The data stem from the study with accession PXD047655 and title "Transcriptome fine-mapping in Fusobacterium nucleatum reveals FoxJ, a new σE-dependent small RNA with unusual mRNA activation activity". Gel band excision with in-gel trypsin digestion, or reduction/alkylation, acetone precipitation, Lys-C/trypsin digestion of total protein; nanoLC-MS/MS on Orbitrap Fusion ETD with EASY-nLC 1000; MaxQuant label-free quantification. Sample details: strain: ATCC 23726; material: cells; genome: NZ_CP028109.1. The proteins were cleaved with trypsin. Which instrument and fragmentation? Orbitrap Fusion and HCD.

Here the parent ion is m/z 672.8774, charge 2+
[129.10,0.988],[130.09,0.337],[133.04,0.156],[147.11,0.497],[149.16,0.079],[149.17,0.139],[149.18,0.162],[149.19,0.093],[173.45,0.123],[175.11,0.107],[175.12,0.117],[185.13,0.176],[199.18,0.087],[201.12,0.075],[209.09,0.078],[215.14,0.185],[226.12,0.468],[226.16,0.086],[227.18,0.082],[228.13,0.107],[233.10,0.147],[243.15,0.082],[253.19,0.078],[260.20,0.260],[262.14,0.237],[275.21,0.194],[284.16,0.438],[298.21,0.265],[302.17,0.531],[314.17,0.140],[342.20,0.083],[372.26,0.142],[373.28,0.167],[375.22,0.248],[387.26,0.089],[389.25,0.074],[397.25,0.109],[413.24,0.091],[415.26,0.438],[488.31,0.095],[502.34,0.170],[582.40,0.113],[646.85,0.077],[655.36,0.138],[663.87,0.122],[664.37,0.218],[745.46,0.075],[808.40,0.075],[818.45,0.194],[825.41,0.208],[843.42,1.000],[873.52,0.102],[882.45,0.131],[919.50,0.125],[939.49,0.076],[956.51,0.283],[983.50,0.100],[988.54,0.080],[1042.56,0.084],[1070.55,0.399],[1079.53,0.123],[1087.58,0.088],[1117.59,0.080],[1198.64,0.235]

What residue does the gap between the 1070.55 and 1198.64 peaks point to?
The interval measures 128.09 and matches lysine (K), residue mass 128.09.

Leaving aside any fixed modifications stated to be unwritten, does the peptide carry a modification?
None.

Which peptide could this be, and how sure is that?
ELDRLTDLNKK
Probability correct: 0.99

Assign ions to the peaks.
147.11 -> y1+, 275.21 -> y2+, 389.25 -> y3+, 502.34 -> y4+, 843.42 -> b7+, 956.51 -> b8+, 1070.55 -> b9+, 1198.64 -> b10+, 129.10 -> y1-H2O+, 130.09 -> y1-NH3+, 825.41 -> b7-H2O+, 215.14 -> a2+, 1042.56 -> a9+, 663.87 -> precursor-H2O++, 664.37 -> precursor-NH3++
Another precursor seems to contribute: INEDGAIEISKR, charge 2, m/z 672.86; its peaks: 175.12 -> y1+, 228.13 -> b2+, 745.46 -> y6+, 873.52 -> y8+, 988.54 -> y9+, 1117.59 -> y10+